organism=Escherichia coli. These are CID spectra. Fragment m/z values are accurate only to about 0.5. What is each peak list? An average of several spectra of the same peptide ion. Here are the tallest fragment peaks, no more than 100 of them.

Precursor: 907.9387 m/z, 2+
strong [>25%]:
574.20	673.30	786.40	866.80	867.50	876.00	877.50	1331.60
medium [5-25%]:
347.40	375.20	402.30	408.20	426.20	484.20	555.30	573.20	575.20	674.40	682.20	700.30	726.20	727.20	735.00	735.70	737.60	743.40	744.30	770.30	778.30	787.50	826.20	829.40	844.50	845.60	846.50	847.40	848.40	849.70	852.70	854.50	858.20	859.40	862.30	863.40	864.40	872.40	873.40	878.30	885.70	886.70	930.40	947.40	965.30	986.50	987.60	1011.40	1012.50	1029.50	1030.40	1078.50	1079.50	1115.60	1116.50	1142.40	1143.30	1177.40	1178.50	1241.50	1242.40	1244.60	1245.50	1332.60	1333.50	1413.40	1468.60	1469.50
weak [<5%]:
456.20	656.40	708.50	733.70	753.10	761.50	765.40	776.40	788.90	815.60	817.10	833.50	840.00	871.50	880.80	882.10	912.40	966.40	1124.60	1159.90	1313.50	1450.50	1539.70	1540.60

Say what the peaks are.
y3+ 402.30, y5+ 574.20, y6+ 673.30, y7+ 786.40, y9+ 986.50, y10+ 1115.60, y11+ 1244.60, y12+ 1331.60, y13+ 1468.60, y13++ 735.00, y14+ 1539.70, y14++ 770.30, b4+ 484.20, b6+ 700.30, b7+ 829.40, b8+ 930.40, b9+ 1029.50, b10+ 1142.40, b11+ 1241.50, b6-H2O+ 682.20, b9-H2O+ 1011.40, a4+ 456.20, y5+ isotope 575.20, y6+ isotope 674.40, y7+ isotope 787.50, y9+ isotope 987.60, b9-H2O+ isotope 1012.50, b9+ isotope 1030.40, y10+ isotope 1116.50, b10+ isotope 1143.30, b11+ isotope 1242.40, y11+ isotope 1245.50, y12+ isotope 1332.60, y13+ isotope 1469.50, y14+ isotope 1540.60

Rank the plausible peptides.
M(+15.99)QAHSEETVIVGDNLR
Reliability: confident, 99%
Competing matches: none in contention

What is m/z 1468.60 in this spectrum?
m/z 1468.60: y13+, the last 13 residues (HSEETVIVGDNLR), charge 1+.

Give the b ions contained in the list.
b4, b6, b7, b8, b9, b10 and b11.